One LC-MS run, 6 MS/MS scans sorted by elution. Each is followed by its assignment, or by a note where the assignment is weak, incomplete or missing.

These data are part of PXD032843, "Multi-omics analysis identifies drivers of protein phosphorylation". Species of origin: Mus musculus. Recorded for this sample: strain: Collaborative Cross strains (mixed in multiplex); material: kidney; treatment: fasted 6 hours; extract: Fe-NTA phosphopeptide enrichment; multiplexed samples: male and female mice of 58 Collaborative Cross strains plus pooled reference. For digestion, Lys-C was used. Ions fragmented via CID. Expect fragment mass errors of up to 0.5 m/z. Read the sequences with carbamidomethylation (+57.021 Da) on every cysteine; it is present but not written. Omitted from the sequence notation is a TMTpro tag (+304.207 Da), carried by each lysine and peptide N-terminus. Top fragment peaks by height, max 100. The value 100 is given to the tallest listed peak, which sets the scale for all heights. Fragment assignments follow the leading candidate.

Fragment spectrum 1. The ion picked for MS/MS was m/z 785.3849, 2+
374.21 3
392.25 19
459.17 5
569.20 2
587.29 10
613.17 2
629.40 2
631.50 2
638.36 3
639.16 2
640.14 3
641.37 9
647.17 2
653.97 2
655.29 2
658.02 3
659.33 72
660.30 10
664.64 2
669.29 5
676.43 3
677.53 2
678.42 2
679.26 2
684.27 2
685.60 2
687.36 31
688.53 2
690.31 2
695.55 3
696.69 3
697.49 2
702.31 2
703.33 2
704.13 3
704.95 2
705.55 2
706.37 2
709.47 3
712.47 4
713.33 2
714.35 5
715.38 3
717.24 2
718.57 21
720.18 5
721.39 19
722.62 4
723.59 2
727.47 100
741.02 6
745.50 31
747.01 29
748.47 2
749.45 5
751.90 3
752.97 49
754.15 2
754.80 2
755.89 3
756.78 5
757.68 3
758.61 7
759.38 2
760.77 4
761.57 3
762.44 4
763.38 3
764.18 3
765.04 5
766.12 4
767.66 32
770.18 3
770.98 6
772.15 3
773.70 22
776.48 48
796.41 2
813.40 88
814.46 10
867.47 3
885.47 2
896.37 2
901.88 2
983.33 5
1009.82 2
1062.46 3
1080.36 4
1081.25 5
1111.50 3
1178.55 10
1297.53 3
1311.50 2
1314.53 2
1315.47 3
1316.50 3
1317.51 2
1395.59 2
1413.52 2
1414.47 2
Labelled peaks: b1+ = 392.25; y4+ = 459.17; y5+ = 587.29; b4-H3PO4+ = 659.33; b4-H3PO4+ isotope = 660.30; precursor-H2O++ = 776.48; y7+ = 813.40; y7+ isotope = 814.46; b6-H3PO4+ = 885.47; y8-H3PO4+ = 896.37; b7+ = 1111.50; y10+ = 1178.55; b10+ = 1395.59
Rank 1: SPST[Phospho]PEQGVQR
Estimated probability: 0.75
Next best: SPS[Phospho]TPEQGVQR - 0.25

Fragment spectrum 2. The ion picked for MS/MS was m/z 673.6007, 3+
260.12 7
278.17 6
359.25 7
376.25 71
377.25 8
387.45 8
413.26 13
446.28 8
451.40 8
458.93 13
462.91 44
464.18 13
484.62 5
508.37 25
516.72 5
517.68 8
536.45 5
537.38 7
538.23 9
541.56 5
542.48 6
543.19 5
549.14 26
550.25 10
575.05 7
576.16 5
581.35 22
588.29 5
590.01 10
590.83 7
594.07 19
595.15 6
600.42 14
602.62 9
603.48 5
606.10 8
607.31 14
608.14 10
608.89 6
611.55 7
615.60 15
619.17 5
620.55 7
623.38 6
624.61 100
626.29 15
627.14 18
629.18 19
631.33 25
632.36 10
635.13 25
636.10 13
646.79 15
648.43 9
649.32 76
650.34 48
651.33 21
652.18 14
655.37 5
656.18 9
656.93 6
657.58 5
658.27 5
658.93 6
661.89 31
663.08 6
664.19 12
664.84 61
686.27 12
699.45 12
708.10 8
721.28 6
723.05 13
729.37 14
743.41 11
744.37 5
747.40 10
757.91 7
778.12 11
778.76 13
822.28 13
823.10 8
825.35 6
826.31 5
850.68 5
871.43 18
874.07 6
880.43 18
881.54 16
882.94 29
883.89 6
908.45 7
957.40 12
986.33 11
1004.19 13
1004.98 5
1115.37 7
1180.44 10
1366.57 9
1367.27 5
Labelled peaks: y3-H2O+ = 260.12; y3+ = 278.17; b1+ = 376.25; b1+ isotope = 377.25; y5+ = 464.18; b9-H3PO4++ = 607.31; b9++ = 656.18; b10-H3PO4++ = 664.84; b4+ = 699.45; y7+ = 708.10; b11-H3PO4++ = 729.37; b12-H3PO4++ = 757.91; b11++ = 778.76; b13++ = 871.43; b15-H3PO4++ = 908.45; b15++ = 957.40; y9+ = 1004.19
Rank 1: APPEGCVS[Phospho]EDEGEGDS
Estimated probability: 0.90
Modified residues: phosphorylation on S8; Formula: C71[13C]7H121N18[15N]2O38PS; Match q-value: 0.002; Termini: one end was not made by the enzyme

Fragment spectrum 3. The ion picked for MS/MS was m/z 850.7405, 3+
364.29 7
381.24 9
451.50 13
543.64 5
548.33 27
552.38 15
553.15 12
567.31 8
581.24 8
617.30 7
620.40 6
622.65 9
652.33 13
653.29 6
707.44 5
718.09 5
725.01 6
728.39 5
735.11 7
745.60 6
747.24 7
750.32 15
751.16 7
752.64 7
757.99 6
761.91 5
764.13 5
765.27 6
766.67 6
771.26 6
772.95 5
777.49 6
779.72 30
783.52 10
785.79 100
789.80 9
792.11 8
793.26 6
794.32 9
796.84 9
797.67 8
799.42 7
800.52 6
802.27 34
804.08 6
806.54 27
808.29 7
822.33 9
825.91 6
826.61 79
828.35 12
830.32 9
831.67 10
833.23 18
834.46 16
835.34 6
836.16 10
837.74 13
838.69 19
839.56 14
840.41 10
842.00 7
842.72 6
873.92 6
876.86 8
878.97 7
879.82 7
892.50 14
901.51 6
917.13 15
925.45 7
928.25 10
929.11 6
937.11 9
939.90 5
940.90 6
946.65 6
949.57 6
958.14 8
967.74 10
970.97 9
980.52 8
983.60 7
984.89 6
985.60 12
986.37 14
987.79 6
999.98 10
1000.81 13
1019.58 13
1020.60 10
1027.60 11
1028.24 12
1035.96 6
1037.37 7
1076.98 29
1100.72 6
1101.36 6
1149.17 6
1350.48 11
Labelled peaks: y3+ = 381.24; y11++ = 552.38; y5+ = 581.24; b3+ = 620.40; y13-H3PO4++ = 622.65; y6+ = 652.33; y6+ isotope = 653.29; b4+ = 707.44; y15++ = 785.79; b5+ = 806.54; y8+ = 838.69; y9-NH3+ = 892.50; y19-H3PO4++ = 917.13; b7+ = 980.52; b17++ = 985.60; b20-H3PO4++ = 1100.72; b21-H3PO4++ = 1149.17
Rank 1: DSLSVSSNDAS[Phospho]PPASVASLQPH
Estimated probability: 0.85
Modified residues: phosphorylation on S11; Formula: C98[13C]7H170N27[15N]2O42P; Termini: one end was not made by the enzyme

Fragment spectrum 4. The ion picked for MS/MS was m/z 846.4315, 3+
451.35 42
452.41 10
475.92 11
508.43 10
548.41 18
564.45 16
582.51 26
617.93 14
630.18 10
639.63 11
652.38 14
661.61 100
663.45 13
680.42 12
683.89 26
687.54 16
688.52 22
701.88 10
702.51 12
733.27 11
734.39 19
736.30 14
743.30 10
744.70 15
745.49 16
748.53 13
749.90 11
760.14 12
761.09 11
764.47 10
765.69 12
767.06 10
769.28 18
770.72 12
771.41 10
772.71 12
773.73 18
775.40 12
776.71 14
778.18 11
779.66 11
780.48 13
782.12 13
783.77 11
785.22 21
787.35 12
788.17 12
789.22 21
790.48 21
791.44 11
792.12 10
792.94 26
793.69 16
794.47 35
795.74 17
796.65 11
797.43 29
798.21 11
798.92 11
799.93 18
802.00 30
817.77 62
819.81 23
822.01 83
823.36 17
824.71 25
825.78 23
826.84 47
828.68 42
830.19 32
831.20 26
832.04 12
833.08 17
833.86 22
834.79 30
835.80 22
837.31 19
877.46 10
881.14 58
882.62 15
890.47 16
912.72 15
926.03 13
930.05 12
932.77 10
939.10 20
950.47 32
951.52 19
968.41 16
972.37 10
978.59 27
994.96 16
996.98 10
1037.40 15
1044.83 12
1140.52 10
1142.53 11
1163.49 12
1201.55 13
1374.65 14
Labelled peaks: y1+ = 451.35; y1+ isotope = 452.41; y2+ = 564.45; y9++ = 617.93; b9++ = 652.38; y3+ = 661.61; b3+ = 663.45; y11++ = 701.88; b4+ = 734.39; y4+ = 790.48; y4+ isotope = 791.44; b13++ = 794.47; y13++ = 828.68; b15++ = 939.10; y5+ = 950.47; b6+ = 968.41; b17-H3PO4++ or y16++ = 994.96; b10+ = 1374.65
Rank 1: NMLAFSS[Phospho]PAAGGVCEPLK
Estimated probability: 0.98
Modified residues: phosphorylation on S7; Formula: C96[13C]14H180N23[15N]4O34PS2; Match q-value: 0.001; Termini: one end was not made by the enzyme

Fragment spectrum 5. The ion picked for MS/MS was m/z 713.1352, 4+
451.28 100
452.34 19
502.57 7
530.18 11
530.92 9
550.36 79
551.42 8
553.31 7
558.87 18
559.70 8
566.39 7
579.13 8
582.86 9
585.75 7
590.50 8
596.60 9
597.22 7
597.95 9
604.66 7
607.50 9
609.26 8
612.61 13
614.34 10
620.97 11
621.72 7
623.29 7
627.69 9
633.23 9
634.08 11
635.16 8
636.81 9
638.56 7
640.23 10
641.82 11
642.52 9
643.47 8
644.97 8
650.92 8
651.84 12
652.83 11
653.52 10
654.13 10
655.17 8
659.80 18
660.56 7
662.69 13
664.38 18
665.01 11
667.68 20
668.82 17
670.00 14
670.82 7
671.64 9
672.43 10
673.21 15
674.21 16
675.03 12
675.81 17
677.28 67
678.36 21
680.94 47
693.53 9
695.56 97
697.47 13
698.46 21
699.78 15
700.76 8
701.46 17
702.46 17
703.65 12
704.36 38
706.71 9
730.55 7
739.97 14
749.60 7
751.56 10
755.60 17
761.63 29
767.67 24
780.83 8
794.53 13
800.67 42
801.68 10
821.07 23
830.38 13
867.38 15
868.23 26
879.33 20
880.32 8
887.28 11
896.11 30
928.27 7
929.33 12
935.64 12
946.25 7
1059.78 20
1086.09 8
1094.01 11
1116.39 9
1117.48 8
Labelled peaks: y1+ = 451.28; y1+ isotope = 452.34; y2+ = 550.36; y2+ isotope = 551.42; b3-H3PO4+ = 614.34; b10-H2O++ = 677.28; b11-H3PO4++ = 680.94; b4-H3PO4+ = 701.46; y11++ = 739.97; b13-H3PO4++ = 780.83; y15++ = 896.11; b5+ = 946.25; b18++ = 1094.01; b7+ = 1116.39
Rank 1: T[Phospho]PESFLGPSASSLVNLDSLVK
Estimated probability: 0.60
Next best: TPES[Phospho]FLGPSASSLVNLDSLVK - 0.35

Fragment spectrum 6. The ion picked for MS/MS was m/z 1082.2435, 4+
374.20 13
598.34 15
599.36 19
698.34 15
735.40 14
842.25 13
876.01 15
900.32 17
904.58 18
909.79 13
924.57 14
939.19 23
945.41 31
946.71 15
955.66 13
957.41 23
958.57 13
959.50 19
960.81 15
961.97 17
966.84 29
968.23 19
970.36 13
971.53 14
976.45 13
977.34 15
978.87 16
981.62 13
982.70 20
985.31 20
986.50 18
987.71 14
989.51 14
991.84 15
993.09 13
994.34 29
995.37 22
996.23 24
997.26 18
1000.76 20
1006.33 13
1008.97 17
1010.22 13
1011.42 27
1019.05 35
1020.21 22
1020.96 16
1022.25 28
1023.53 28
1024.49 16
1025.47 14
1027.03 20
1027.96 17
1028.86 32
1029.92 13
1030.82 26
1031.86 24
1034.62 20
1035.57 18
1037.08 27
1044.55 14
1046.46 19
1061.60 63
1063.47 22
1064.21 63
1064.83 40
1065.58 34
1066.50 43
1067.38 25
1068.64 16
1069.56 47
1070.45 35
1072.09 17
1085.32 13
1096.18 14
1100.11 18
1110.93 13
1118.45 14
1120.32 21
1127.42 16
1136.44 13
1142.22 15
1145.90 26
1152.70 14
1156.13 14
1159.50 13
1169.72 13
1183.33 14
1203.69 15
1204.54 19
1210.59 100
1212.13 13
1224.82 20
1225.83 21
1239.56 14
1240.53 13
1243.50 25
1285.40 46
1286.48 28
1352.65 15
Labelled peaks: none
Rank 1: none found